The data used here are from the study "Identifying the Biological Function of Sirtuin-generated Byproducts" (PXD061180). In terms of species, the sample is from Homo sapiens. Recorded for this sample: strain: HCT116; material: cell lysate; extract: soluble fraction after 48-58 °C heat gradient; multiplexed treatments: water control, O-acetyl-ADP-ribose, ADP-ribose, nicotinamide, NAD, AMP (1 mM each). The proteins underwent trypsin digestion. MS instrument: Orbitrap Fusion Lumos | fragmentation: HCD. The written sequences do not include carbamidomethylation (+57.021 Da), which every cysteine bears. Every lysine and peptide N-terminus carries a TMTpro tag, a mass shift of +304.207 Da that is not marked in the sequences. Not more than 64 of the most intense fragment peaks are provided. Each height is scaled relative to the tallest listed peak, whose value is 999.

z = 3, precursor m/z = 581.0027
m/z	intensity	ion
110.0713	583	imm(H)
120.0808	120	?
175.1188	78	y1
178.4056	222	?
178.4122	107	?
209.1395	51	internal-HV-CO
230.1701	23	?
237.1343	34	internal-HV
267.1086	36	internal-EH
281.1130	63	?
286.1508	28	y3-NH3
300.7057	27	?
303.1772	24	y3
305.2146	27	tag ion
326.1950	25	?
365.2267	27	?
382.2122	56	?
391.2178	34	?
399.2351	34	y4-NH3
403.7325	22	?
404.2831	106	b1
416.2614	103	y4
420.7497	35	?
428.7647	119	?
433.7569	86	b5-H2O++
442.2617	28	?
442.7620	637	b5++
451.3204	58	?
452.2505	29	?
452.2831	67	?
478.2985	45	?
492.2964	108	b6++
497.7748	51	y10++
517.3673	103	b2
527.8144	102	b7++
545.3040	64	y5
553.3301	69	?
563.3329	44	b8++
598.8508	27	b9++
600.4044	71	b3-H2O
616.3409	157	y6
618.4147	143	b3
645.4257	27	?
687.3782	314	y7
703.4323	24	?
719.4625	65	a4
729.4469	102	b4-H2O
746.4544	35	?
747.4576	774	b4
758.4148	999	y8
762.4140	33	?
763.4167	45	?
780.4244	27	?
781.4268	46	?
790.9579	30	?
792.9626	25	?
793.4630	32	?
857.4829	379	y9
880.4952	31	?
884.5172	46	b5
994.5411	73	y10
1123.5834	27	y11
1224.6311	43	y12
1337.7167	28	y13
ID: VLTEHVAAAELGAR
Confidence: 99%
Mass error: +0.5 ppm | Intensity explained: 78% | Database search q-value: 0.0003 | Protein match: 5-hydroxymethyl-dUMP N-hydrolase (DNPH1, O43598) | Position in protein: 52-65 | Taxon: Homo sapiens | Neutral mass: 1739.986 Da | Specificity: one end was not made by the enzyme